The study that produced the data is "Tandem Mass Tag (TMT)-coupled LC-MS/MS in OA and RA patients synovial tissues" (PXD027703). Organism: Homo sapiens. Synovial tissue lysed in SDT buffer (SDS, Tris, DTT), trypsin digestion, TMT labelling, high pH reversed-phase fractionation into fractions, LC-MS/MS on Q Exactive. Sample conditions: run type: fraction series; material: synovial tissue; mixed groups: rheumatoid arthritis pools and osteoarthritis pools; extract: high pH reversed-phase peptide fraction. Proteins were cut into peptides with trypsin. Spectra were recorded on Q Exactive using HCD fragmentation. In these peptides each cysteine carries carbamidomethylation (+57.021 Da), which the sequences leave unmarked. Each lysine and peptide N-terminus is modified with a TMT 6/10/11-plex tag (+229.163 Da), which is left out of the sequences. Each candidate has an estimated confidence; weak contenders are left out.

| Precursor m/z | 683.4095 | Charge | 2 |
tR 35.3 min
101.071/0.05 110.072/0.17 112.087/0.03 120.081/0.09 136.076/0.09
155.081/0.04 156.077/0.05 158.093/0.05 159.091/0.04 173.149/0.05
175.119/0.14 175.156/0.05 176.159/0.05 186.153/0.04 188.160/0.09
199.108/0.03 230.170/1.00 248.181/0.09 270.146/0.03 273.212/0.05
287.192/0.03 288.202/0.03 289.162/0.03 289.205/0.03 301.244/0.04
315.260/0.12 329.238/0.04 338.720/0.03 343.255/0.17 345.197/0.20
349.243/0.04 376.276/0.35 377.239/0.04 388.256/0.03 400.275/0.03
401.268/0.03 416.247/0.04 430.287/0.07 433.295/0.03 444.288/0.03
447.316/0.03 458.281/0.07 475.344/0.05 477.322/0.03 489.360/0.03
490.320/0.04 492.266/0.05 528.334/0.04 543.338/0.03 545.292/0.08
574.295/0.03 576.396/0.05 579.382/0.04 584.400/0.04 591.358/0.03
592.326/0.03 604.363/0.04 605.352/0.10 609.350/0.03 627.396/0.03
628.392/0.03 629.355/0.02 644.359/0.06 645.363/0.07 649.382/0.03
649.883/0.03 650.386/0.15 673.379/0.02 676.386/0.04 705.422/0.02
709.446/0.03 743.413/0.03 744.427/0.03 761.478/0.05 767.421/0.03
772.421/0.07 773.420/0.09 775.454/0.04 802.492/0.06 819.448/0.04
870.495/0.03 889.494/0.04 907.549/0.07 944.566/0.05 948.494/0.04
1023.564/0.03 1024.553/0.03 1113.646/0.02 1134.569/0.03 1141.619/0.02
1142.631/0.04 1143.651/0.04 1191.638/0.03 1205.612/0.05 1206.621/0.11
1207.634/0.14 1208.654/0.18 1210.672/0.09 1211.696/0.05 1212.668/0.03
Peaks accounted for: 376.276 y1 +K | 477.322 y2 +T | 591.358 y3 +N | 761.478 y5 +AV | 1023.564 y7 +FD | 343.255 b1 +L | 490.320 b2 +F | 605.352 b3 +D | 676.386 b4 +A | 775.454 b5 +V | 889.494 b6 +N | 315.260 a1 | 120.081 imm. F | 230.170 cleaved tag
Best match: LFDAVNTK
Posterior probability: 0.99
Not ruled out: none
PTMs: only the fixed ones; Monoisotopic mass: 1364.8069 Da; Error: -1.8 ppm; Bonds covered: 7 of 7; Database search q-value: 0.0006; From protein: RNA-binding protein 26 (RBM26, Q5T8P6); Location: 72-79; Observed mass: 1364.804 Da; Order not shown by the fragments: none